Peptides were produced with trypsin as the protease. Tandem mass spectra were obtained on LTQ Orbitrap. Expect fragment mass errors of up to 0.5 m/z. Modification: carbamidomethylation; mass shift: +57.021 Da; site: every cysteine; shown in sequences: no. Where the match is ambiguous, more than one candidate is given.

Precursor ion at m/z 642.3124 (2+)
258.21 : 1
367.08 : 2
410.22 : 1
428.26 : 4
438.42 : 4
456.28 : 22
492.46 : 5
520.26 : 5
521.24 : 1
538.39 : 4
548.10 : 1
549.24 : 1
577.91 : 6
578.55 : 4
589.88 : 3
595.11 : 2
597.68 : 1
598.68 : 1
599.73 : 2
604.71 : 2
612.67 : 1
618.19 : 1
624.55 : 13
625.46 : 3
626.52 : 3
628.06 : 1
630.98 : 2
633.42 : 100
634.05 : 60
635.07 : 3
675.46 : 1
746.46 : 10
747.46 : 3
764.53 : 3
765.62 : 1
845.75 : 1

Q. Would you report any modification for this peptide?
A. The answer is no.

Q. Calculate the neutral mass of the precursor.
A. First m/z − 1.00728, then × 2: 1282.610 Da.

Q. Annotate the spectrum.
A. y6 746.46, y10++ 577.91, b5 538.39, b7 +II 764.53, y6 M+1 747.46, b7 M+1 765.62

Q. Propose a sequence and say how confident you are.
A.
1. EGDHVIIGQCR: 0.99

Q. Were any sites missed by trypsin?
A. Count: 0.

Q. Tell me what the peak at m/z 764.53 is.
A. m/z: 764.53 | Ion: b7 | Description: the first 7 residues (EGDHVII), charge 1+

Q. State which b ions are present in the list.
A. b5 and b7.